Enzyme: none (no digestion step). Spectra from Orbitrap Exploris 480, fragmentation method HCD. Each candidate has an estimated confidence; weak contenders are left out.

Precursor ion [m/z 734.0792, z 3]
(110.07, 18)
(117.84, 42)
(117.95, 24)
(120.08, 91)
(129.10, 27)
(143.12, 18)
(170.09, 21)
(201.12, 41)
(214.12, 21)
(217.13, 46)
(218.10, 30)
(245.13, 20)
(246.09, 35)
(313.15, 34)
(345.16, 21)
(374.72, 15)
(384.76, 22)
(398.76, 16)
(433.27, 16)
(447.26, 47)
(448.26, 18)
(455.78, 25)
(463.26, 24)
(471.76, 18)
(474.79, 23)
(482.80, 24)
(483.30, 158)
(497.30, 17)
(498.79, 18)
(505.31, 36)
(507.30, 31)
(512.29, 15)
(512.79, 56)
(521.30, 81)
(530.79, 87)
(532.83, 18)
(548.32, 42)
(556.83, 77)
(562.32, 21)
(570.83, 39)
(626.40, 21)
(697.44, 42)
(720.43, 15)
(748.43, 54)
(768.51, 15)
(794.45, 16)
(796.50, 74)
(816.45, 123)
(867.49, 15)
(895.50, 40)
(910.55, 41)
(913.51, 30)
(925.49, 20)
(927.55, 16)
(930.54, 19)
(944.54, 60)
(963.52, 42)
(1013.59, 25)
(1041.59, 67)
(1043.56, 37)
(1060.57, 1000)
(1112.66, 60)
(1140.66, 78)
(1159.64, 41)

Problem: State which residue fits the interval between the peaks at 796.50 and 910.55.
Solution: Gap 114.05: asparagine (N), residue mass 114.04.

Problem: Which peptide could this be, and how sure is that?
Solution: DLRKLAVNMVPFPRLHFF
Confidence: very strong, 99%
Other possibilities: nothing close

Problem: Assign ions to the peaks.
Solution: H immonium (110.07), F immonium (120.08), a2 (201.12), VN internal (214.12), PF-CO internal (217.13), NM-CO internal (218.10), PF internal (245.13), NM internal (246.09), y2 (313.15), VNM internal (345.16), b7(2+) (398.76), b8-NH3(2+) (447.26), b8(2+) (455.78), b9-H2O(2+) (512.29), b9-NH3(2+) (512.79), b9(2+) (521.30), y8(2+) (530.79), b10-NH3(2+) (562.32), b10(2+) (570.83), b5 (626.40), b6 (697.44), PFPRLH internal (748.43), a7 (768.51), b7 (796.50), y6 (816.45), b15-NH3(2+) (867.49), b8 (910.55), b16(2+) (944.54), y7 (963.52), a9 (1013.59), b9 (1041.59), y8 (1060.57), a10 (1112.66), b10 (1140.66), y9 (1159.64)

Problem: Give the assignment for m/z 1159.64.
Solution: You are looking at y9 at m/z 1159.64, which corresponds to the last 9 residues (VPFPRLHFF), charge 1+.

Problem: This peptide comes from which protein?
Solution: Tubulin beta-3 chain (TUBB3, Q13509, Homo sapiens), residues 249 to 266; number of other genes with the same peptide: 9.